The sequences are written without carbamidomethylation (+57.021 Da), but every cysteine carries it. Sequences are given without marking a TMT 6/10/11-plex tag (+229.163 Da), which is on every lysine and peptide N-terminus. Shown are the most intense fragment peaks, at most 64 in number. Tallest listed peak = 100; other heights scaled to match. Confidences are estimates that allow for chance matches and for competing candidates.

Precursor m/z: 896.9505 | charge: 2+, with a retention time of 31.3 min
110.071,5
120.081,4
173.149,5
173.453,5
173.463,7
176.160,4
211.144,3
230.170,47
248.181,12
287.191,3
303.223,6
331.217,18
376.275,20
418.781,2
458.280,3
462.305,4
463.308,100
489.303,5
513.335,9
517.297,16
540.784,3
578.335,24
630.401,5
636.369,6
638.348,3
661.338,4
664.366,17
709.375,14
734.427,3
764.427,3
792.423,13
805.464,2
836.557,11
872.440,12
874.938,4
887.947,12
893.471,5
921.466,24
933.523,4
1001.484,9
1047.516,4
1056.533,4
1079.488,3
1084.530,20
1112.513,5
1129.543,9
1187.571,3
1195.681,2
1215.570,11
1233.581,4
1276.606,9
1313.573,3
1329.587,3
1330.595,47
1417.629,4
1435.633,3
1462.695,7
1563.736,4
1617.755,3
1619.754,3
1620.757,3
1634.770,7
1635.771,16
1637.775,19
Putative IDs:
* TWFQEYMN[+0.9840]SK | 0.99
Molecular formula: C77[13C]8H123N15[15N]2O23S
Monoisotopic mass: 1791.8908 Da
Intensity explained: 73%
Cleavages seen: 9 of 9
Taxon: Homo sapiens
Neutral mass: 1791.886 Da
Stretches of unproven order: none
Fragment ions:
* 120.081 = imm(F)
* 230.170 = cleaved tag
* 303.223 = a(1)
* 331.217 = b(1)
* 376.275 = y(1)
* 463.308 = y(2)
* 489.303 = a(2)
* 517.297 = b(2)
* 578.335 = y(3)
* 636.369 = a(3)
* 664.366 = b(3)
* 709.375 = y(4)
* 764.427 = a(4)
* 792.423 = b(4)
* 872.440 = y(5)
* 887.947 = parent-H2O²⁺
* 893.471 = a(5)
* 921.466 = b(5)
* 1001.484 = y(6)
* 1056.533 = a(6)
* 1084.530 = b(6)
* 1112.513 = y(7)-NH3
* 1129.543 = y(7)
* 1187.571 = a(7)
* 1215.570 = b(7)
* 1276.606 = y(8)
* 1313.573 = b(8)-NH3
* 1330.595 = b(8)
* 1417.629 = b(9)
* 1462.695 = y(9)

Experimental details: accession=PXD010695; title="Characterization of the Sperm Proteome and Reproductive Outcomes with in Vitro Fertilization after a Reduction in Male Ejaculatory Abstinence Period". The biological material was derived from Homo sapiens. Conditions of this sample: material: sperm from semen; clinical group: normal. Peptides were produced with trypsin as the protease. Peptides were fragmented with HCD and the spectra were recorded on Orbitrap Fusion.